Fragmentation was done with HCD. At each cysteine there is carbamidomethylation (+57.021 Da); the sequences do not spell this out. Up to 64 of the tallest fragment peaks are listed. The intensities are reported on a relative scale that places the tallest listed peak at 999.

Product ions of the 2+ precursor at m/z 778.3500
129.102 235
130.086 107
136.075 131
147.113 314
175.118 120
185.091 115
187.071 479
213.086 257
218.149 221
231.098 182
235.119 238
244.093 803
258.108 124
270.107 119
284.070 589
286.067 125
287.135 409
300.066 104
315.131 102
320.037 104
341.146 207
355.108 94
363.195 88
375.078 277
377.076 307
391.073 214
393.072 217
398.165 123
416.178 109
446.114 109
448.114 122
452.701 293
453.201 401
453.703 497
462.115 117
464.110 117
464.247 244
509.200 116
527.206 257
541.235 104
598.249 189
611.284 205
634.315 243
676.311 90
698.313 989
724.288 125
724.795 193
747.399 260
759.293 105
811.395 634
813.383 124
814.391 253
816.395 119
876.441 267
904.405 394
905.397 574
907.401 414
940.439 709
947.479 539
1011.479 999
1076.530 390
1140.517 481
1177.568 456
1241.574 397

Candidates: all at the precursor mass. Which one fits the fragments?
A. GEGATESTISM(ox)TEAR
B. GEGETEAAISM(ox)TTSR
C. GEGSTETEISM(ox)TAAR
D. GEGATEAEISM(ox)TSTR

Option: D; peptide: GEGATEAEISM(ox)TSTR.

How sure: near certain
Peak labels:
1011.48: y9
698.31: y6
244.09: b3
940.44: y8
811.40: y7
947.48: y9-CH4SO
1140.52: y10
187.07: b2
1177.57: y11-CH4SO
287.14: a4
1241.57: y11
876.44: y8-CH4SO
747.40: y7-CH4SO
527.21: b6-H2O
464.25: y4
634.32: y6-CH4SO
611.28: y5
598.25: b7-H2O
258.11: internal EGA
398.17: b5-H2O
175.12: y1
416.18: b5
315.13: b4
676.31: y13-H2O++
363.20: y3